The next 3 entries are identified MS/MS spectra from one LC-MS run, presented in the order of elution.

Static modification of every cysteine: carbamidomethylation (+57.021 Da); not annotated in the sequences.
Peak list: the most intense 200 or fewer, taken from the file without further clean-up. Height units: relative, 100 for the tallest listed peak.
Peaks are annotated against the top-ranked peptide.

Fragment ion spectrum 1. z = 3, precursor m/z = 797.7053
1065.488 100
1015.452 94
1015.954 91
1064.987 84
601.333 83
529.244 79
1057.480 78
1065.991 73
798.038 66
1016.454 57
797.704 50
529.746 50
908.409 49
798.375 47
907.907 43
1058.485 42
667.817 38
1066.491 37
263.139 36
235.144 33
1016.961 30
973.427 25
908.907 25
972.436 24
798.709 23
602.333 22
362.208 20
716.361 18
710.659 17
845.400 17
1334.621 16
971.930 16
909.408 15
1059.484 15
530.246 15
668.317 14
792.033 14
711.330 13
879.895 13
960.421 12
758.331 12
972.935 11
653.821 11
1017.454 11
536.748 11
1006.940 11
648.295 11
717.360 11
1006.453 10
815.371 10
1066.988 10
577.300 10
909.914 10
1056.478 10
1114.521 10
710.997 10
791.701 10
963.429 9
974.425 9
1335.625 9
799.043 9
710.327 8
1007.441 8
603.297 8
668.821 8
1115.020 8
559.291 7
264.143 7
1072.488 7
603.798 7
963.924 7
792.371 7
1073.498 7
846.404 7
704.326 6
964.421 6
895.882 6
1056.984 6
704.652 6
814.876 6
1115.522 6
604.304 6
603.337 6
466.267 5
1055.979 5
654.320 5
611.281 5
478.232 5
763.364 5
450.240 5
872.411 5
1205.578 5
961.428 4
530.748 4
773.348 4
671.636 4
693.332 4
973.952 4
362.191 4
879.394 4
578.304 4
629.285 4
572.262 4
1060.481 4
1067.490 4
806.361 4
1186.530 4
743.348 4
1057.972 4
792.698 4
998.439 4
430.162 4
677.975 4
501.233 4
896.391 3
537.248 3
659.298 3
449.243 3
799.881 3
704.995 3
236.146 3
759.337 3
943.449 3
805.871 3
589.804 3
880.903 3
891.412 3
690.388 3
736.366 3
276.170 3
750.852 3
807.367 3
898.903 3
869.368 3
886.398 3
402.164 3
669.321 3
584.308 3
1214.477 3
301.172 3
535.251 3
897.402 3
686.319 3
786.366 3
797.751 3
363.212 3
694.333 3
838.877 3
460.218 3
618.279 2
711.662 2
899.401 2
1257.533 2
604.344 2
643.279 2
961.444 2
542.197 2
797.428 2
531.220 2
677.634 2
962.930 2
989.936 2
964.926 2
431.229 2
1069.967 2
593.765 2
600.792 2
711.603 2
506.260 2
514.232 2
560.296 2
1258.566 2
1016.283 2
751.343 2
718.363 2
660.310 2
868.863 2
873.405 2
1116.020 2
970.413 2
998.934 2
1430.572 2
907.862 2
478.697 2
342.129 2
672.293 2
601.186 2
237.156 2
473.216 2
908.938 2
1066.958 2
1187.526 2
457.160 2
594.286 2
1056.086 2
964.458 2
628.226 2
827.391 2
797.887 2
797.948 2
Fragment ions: 235.144 is a(2); 236.146 is a(2) iso1; 263.139 is b(2); 264.143 is b(2) iso1; 276.170 is y(2); 301.172 is y(5)++; 342.129 is internal EPD; 362.208 is b(3); 363.212 is b(3) iso1; 402.164 is internal SQGE; 431.229 is b(4)-H2O; 449.243 is b(4); 457.160 is internal PDED; 501.233 is internal EQDK; 529.244 is y(9)++; 529.746 is y(9)++ iso1; 530.246 is y(9)++ iso2; 530.748 is y(9)++ iso3; 559.291 is b(5)-H2O; 560.296 is b(5)-H2O iso1; 577.300 is b(5); 578.304 is b(5) iso1; 584.308 is y(5)-NH3; 593.765 is y(10)++; 594.286 is b(11)-H2O++; 601.333 is y(5); 602.333 is y(5) iso1; 603.297 is b(11)++; 603.337 is y(5) iso2; 603.798 is b(11)++ iso1; 604.304 is b(11)++ iso2; 604.344 is y(5) iso3; 629.285 is y(11)++; 659.298 is b(12)-NH3++; 667.817 is b(12)++; 668.317 is b(12)++ iso1; 668.821 is b(12)++ iso2; 669.321 is b(12)++ iso3; 693.332 is y(12)++; 710.327 is y(19)+++; 710.659 is y(19)+++ iso1; 710.997 is y(19)+++ iso2; 711.330 is y(19)+++ iso3; 716.361 is y(6); 717.360 is y(6) iso1; 718.363 is y(6) iso2; 743.348 is y(20)+++; 750.852 is y(13)++; 763.364 is b(7); 791.701 is p-H2O+++; 792.033 is p-H2O+++ iso1; 792.371 is p-H2O+++ iso2; 792.698 is p-H2O+++ iso3; 797.704 is p+++; 805.871 is y(14)-H2O++; 806.361 is y(14)-NH3++; 814.876 is y(14)++; 815.371 is y(14)++ iso1; 827.391 is y(7)-H2O; 845.400 is y(7); 846.404 is y(7) iso1; 879.394 is y(15)++; 891.412 is b(8); 895.882 is b(16)++; 896.391 is b(16)++ iso1; 898.903 is y(16)-H2O++; 899.401 is y(16)-H2O++ iso1; 907.907 is y(16)++; 908.409 is y(16)++ iso1; 908.907 is y(16)++ iso2; 909.408 is y(16)++ iso3; 960.421 is y(8); 961.428 is y(8) iso1; 962.930 is y(17)-H2O++; 963.429 is y(17)-NH3++; 963.924 is y(17)-NH3++ iso1; 964.421 is y(17)-NH3++ iso2; 964.926 is y(17)-NH3++ iso3; 971.930 is y(17)++; 972.436 is y(17)++ iso1; 972.935 is y(17)++ iso2; 1006.453 is b(9); 1006.940 is y(18)-NH3++; 1007.441 is y(18)-NH3++ iso1; 1015.452 is y(18)++; 1015.954 is y(18)++ iso1; 1016.454 is y(18)++ iso2; 1016.961 is y(18)++ iso3; 1055.979 is y(19)-H2O++; 1056.478 is y(19)-NH3++; 1056.984 is y(19)-NH3++ iso1; 1057.480 is y(9); 1058.485 is y(9) iso1; 1059.484 is y(9) iso2; 1060.481 is y(9) iso3; 1064.987 is y(19)++; 1065.488 is y(19)++ iso1; 1065.991 is y(19)++ iso2; 1066.491 is y(19)++ iso3; 1114.521 is y(20)++; 1115.020 is y(20)++ iso1; 1115.522 is y(20)++ iso2; 1116.020 is y(20)++ iso3; 1186.530 is y(10); 1187.526 is y(10) iso1; 1205.578 is b(11); 1334.621 is b(12); 1335.625 is b(12) iso1
Call: YVVSQGEQDKAEPDEDPEVTR (0.99)
Modified residues: none; Formula: C100H155N27O41

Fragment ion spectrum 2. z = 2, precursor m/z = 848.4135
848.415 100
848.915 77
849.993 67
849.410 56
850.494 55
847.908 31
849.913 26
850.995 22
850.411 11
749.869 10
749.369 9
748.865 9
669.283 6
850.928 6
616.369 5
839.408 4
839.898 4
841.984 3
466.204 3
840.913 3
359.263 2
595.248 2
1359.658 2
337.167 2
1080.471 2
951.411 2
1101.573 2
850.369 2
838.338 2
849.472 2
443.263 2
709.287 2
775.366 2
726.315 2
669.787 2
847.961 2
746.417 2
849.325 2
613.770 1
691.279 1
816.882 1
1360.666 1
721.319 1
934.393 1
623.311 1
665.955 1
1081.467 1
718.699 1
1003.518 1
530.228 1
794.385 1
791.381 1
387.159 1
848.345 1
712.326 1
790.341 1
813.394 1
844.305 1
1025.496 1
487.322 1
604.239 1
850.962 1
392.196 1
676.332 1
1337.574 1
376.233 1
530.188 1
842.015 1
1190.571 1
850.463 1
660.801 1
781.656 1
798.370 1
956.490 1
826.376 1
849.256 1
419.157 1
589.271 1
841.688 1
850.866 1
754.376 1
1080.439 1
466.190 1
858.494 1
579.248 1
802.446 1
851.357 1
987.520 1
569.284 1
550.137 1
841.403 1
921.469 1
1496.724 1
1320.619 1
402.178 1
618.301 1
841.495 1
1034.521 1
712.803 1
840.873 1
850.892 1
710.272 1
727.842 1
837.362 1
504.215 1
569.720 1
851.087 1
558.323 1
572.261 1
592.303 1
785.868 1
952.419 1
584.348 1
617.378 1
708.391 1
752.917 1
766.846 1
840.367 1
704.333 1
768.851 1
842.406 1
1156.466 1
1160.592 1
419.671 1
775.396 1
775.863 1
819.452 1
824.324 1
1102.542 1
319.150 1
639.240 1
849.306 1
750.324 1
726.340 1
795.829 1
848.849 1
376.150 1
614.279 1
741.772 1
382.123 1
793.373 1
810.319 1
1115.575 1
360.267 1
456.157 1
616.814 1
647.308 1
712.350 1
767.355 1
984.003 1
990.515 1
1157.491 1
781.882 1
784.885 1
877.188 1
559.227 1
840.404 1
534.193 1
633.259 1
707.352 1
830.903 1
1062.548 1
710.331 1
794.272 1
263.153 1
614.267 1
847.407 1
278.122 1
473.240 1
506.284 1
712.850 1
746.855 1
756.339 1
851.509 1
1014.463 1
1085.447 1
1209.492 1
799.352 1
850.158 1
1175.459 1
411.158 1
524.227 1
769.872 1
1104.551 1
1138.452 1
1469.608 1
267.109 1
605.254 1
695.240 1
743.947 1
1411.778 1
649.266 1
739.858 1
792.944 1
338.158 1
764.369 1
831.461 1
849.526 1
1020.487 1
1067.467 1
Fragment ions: 319.150 is b(3)-H2O; 337.167 is b(3); 359.263 is y(3); 360.267 is y(3) iso1; 411.158 is b(7)-NH3++; 419.671 is b(7)++; 466.204 is b(4); 487.322 is y(4); 595.248 is b(5); 605.254 is b(10)++; 616.369 is y(5); 617.378 is y(5) iso1; 669.283 is b(11)++; 669.787 is b(11)++ iso1; 691.279 is b(6)-H2O; 709.287 is b(6); 739.858 is y(12)-H2O++; 748.865 is y(12)++; 749.369 is y(12)++ iso1; 749.869 is y(12)++ iso2; 766.846 is b(13)-NH3++; 775.366 is b(13)++; 775.863 is b(13)++ iso1; 838.338 is b(7); 839.408 is p-H2O++; 839.898 is p-NH3++; 840.404 is p-NH3++ iso1; 848.415 is p++; 848.915 is p++ iso1; 858.494 is y(7); 934.393 is b(8)-NH3; 951.411 is b(8); 952.419 is b(8) iso1; 987.520 is y(8); 1080.471 is b(9); 1081.467 is b(9) iso1; 1101.573 is y(9); 1209.492 is b(10); 1337.574 is b(11); 1359.658 is y(11); 1360.666 is y(11) iso1; 1496.724 is y(12)
Call: AQHEENELEEQLVK (0.99)
Modified residues: none; Formula: C71H114N20O28

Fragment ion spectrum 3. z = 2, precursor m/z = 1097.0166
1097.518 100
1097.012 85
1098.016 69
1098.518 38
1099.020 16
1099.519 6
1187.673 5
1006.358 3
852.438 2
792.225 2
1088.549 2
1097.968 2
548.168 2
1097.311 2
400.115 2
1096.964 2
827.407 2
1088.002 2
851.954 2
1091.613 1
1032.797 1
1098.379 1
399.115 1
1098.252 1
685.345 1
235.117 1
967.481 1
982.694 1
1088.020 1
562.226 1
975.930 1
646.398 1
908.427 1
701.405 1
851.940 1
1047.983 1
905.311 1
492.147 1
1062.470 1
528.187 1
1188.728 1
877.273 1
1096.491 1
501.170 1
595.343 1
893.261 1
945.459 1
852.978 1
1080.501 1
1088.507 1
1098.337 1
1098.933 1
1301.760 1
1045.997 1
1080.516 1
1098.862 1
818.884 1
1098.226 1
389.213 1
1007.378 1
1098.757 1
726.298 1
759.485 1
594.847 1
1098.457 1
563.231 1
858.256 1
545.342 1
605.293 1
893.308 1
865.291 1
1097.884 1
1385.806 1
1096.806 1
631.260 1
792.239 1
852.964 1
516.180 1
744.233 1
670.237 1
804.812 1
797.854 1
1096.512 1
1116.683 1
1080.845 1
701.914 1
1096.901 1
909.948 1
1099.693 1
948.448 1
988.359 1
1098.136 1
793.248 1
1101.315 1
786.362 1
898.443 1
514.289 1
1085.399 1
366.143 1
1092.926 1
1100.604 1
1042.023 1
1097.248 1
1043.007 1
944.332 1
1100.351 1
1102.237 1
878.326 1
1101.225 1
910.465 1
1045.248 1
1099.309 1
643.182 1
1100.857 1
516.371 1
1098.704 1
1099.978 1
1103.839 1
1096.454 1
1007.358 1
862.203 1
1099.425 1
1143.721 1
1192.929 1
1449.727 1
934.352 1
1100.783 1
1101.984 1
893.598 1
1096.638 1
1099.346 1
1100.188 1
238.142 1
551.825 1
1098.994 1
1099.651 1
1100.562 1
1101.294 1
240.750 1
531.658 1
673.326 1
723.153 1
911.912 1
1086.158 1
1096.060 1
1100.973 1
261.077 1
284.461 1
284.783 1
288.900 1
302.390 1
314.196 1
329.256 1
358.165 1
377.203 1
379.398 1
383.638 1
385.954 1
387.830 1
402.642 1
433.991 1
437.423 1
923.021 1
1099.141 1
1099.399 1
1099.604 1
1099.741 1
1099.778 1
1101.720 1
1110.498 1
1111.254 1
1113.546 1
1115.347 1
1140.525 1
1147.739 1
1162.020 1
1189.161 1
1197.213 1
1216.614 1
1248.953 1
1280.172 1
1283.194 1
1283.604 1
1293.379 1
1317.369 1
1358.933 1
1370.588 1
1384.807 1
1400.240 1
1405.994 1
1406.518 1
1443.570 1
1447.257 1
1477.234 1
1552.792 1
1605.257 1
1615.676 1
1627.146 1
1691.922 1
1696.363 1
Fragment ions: 545.342 is y(5); 548.168 is b(5); 646.398 is y(6); 701.405 is y(13)++; 759.485 is y(7); 792.239 is b(7); 793.248 is b(7) iso1; 851.954 is y(16)++; 988.359 is b(9)-H2O; 1006.358 is b(9); 1007.358 is b(9) iso1; 1085.399 is b(10)-H2O; 1088.002 is p-H2O++; 1088.507 is p-H2O++ iso1; 1187.673 is y(11)
Call: MEDDGEDTIPHGHITSLAVR (0.90)
Modified residues: none; Formula: C91H145N27O34S

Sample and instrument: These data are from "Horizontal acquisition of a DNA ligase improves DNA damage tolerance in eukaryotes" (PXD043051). The origin of the sample is Adineta vaga. The sample: material: whole animal soluble protein extract. Enzymatic digestion was performed using trypsin. Instrument = timsTOF Pro.